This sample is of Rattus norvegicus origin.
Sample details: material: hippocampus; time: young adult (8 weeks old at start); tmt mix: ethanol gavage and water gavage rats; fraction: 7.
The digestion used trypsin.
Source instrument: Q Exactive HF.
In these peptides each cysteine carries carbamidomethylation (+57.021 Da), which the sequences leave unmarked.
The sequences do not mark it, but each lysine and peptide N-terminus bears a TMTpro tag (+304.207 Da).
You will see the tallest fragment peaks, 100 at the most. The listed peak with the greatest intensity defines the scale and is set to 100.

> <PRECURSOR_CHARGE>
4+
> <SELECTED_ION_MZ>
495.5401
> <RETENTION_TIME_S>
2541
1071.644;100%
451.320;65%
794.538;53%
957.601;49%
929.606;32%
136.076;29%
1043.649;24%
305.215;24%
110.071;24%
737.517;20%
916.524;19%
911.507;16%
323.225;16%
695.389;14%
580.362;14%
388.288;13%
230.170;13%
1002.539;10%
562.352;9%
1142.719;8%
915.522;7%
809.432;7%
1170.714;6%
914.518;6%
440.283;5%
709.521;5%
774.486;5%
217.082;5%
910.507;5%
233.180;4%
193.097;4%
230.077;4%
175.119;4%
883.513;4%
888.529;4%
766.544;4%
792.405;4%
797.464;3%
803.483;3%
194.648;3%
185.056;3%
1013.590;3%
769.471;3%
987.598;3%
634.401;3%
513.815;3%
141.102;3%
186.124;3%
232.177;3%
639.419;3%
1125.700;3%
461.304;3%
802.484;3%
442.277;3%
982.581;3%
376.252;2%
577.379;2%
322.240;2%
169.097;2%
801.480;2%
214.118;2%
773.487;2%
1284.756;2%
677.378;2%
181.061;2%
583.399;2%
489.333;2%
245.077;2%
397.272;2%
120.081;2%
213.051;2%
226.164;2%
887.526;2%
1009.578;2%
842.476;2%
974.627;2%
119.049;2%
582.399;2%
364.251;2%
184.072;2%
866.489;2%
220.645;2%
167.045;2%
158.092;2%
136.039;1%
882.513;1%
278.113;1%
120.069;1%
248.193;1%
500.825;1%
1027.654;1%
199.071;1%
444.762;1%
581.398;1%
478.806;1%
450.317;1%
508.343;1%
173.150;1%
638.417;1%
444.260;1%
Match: KGYNVNDEK
Confidence: very high, 99%
Elemental formula: C69[13C]21H146N16[15N]6O26; Theoretical neutral mass: 1978.1305 Da; Precursor mass error: +0.4 ppm; Matched intensity: 64%; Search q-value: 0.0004; From protein: Brain acid soluble protein 1 (Basp1, Q05175); Residues: 10-18; Species: Rattus norvegicus; Stretches of unproven order: none
Explained peaks: b4 at 1071.644, y1 at 451.320, b2 at 794.538, b3 at 957.601, a3 at 929.606, imm Y at 136.076, a4 at 1043.649, tag ion at 305.215, b1 at 737.517, y3 at 695.389, y2 at 580.362, y2-H2O at 562.352, a5 at 1142.719, y4 at 809.432, b5 at 1170.714, a1 at 709.521, int. DE-CO at 217.082, int. ND at 230.077, a2 at 766.544, y4-NH3 at 792.405, int. NV-CO at 186.124, int. NV at 214.118, b6 at 1284.756, y3-H2O at 677.378, int. DE at 245.077, y1(2+) at 226.164, int. YN at 278.113